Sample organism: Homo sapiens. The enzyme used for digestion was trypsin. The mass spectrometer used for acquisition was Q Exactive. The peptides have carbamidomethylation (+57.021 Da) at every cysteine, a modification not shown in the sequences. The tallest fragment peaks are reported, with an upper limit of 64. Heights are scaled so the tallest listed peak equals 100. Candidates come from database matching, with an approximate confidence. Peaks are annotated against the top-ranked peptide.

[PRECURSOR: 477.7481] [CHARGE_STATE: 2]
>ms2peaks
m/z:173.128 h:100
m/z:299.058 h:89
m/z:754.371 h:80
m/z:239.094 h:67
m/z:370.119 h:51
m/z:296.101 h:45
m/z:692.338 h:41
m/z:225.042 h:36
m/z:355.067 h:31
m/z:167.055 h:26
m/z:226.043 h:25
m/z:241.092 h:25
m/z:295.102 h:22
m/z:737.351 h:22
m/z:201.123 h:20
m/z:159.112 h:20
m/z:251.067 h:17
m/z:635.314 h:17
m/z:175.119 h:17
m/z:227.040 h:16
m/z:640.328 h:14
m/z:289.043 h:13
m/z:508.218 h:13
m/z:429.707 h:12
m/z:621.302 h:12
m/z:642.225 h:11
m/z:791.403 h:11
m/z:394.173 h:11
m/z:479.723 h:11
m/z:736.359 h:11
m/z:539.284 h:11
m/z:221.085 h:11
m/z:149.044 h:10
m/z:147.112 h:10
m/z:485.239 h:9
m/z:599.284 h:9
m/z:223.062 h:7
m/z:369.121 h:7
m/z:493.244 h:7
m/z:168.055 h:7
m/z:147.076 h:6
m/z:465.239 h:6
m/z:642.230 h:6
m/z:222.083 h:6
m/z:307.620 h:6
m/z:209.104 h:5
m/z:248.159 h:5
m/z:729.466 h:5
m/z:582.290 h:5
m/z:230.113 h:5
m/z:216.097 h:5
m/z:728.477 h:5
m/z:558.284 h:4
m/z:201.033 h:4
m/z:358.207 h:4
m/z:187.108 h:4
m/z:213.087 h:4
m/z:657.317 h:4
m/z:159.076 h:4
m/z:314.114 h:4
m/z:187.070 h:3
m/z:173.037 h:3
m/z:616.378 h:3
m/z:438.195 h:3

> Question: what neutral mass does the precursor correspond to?
953.482 Da, where the mass equals 2 times (m/z − 1.00728).

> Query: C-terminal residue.
Lysine [K].

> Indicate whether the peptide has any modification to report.
No, there is none to report.

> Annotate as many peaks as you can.
147.112  y1
248.159  y2
539.284  y4
640.328  y5
754.371  y6
201.123  b2
358.207  y3-H2O
736.359  y6-H2O
737.351  y6-NH3
173.128  a2

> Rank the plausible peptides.
#1 SLNTYQTK 98%